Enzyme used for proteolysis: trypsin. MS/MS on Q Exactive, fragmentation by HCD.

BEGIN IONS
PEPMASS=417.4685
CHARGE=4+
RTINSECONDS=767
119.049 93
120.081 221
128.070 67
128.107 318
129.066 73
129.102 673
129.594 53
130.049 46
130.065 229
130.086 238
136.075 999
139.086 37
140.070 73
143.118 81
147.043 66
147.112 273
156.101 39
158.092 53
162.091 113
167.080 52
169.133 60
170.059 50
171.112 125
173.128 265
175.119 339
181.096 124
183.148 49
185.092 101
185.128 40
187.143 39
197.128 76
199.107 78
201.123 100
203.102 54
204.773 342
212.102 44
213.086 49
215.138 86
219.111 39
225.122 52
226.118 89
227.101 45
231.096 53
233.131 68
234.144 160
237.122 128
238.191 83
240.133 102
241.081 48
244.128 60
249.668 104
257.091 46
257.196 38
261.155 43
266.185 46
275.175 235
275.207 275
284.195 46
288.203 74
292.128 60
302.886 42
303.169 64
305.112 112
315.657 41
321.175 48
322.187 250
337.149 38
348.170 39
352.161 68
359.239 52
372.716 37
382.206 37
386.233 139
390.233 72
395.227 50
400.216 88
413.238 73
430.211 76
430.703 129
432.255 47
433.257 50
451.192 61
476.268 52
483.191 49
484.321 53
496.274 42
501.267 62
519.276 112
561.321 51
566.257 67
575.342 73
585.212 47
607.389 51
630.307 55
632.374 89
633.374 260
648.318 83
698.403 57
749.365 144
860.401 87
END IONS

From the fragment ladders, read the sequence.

The 4+ precursor at m/z 417.4685 corresponds to a neutral mass of 1665.845 Da.

Here is the y series, read from the C-terminus and starting from water plus a proton (19.018):
y1 147.112: +128.094 = K
y2 275.207: +128.095 = K
y3 390.233: +115.026 = D
y4 519.276: +129.043 = E
y5 648.318: +129.042 = E
y6 749.365: +101.047 = T
What remains between the final y ion and the whole peptide (MH+)? 917.49 = residues left unassigned

b ions: N-terminus first, starting mass one proton (1.007):
b1 156.101: +155.094 = L/I with the terminal +42.01
b2 284.195: +128.094 = K
b3 413.238: +129.043 = E

The complement of y 749.365 lies 505.26 from b 413.238: residues left unassigned

These singly charged ions give only part of the sequence: [+42.0106]-LKE[505.26 Da]TEEDKK. Leu and Ile weigh the same, so both are written L.

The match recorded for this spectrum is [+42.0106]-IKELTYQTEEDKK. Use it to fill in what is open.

505.26 = LTYQ (calculated 505.254)
The peptide's calculated mass is 1665.846 Da.

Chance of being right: 0.85
Fragment assignments:
147.112 y1
275.207 y2
390.233 y3
519.276 y4
648.318 y5
749.365 y6
156.101 b1
284.195 b2
413.238 b3
129.102 y1-H2O
130.086 y1-NH3
257.196 y2-H2O
129.594 y2-NH3^2
501.267 y4-H2O
630.307 y5-H2O
315.657 y5-H2O^2
860.401 y7-NH3
430.211 y7-H2O^2
430.703 y7-NH3^2
266.185 b2-H2O
395.227 b3-H2O
128.107 a1
136.075 immonium Y